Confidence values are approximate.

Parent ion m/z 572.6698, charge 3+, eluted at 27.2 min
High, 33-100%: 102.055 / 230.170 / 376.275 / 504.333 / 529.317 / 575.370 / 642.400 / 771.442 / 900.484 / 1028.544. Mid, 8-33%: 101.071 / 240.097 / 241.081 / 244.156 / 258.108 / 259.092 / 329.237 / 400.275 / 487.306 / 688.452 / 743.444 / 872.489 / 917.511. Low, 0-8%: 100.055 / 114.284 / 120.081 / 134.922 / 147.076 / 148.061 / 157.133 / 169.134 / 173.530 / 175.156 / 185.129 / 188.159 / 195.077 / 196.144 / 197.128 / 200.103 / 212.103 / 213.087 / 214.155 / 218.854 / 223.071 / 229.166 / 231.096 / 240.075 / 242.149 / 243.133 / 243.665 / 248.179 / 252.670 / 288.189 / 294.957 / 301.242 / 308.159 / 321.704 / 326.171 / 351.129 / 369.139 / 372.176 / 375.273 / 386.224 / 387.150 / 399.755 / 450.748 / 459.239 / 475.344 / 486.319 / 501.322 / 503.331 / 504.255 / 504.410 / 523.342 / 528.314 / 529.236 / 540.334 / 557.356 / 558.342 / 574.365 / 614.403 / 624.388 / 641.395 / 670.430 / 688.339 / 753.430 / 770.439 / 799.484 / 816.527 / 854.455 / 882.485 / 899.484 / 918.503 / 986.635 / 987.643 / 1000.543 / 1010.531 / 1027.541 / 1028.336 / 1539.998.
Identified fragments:
| m/z | ion |
|---|---|
| 376.275 | y1 |
| 504.333 | y2 |
| 252.670 | y2²⁺ |
| 575.370 | y3 |
| 288.189 | y3²⁺ |
| 688.452 | y4 |
| 329.237 | b1 |
| 400.275 | b2 |
| 529.317 | b3 |
| 642.400 | b4 |
| 771.442 | b5 |
| 900.484 | b6 |
| 1028.544 | b7 |
| 486.319 | y2-H2O |
| 487.306 | y2-NH3 |
| 244.156 | y2-NH3²⁺ |
| 557.356 | y3-H2O |
| 558.342 | y3-NH3 |
| 799.484 | y5-NH3 |
| 624.388 | b4-H2O |
| 753.430 | b5-H2O |
| 1010.531 | b7-H2O |
| 301.242 | a1 |
| 501.322 | a3 |
| 614.403 | a4 |
| 743.444 | a5 |
| 872.489 | a6 |
| 1000.543 | a7 |
| 157.133 | int(LA-CO) |
| 185.129 | int(LA) |
| 200.103 | int(AQ) |
| 214.155 | int(QL-CO) |
| 231.096 | int(EE-CO) |
| 240.097 | int(EQ-H2O) |
| 241.081 | int(EE-H2O) |
| 242.149 | int(QL) |
| 243.133 | int(EL) |
| 258.108 | int(EQ) |
| 259.092 | int(EE) |
| 369.139 | int(EEQ-H2O) |
| 372.176 | int(ELE) |
| 387.150 | int(EEQ) |
| 101.071 | imm Q |
| 102.055 | imm E |
| 230.170 | cleaved tag |
Candidate: [+229.1629]-VAELEEQLAQK[+229.1629]
Reliability: firm
PTMs: a TMT 6/10/11-plex tag on the N-terminus and a TMT 6/10/11-plex tag on K11; Theoretical neutral mass: 1714.9871 Da; Mass error: +0.3 ppm; Observed mass: 1714.988 Da

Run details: Sample from Gallus gallus. The sample: strain: specific-pathogen-free chicken; material: bursa of Fabricius; fraction: 8. Protease for the digest: trypsin. The instrument was Q Exactive Plus, and the fragmentation method was HCD.